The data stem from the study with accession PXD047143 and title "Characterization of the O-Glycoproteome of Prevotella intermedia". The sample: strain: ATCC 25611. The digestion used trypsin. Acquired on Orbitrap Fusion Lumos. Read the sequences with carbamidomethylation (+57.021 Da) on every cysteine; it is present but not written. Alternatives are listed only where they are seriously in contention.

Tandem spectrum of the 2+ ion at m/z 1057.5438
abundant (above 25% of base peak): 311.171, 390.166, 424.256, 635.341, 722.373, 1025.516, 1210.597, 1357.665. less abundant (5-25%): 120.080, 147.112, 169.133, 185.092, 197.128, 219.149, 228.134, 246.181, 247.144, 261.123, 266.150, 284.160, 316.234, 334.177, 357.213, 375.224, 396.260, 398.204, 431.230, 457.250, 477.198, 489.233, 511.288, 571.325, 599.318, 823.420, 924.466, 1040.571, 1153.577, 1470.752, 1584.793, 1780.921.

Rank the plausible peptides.
1. VFSPVNLFGQTTTSPYEVK | confident

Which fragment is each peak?
imm F 120.080
y1 147.112
int(PV-CO) 169.133
int(SP) 185.092
int(PV) 197.128
a2 219.149
int(NL) 228.134
y2 246.181
b2 247.144
int(PY) 261.123
int(SPV-H2O) 266.150
int(SPV) 284.160
int(PVN) 311.171
b3 334.177
y3-H2O 357.213
y3 375.224
int(PYE) 390.166
int(SPVN) 398.204
int(PVNL) 424.256
b4 431.230
int(SPYE) 477.198
int(PYEV) 489.233
int(PVNLF) 571.325
y5 635.341
y6 722.373
y7 823.420
y8 924.466
y9 1025.516
y10 1153.577
y11 1210.597
y12 1357.665
y13 1470.752
y14 1584.793
y16 1780.921

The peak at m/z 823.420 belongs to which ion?
The ion observed at m/z 823.420 is y7. It represents the last 7 residues (TSPYEVK), charge 1+.

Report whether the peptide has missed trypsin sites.
Count: 0.

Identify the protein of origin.
DUF4465 domain-containing protein (D2S45_06600, A0A424Z860), residues 794 to 812; number of other genes with the same peptide: 9.

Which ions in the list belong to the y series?
y1, y2, y3, y5, y6, y7, y8, y9, y10, y11, y12, y13, y14 and y16.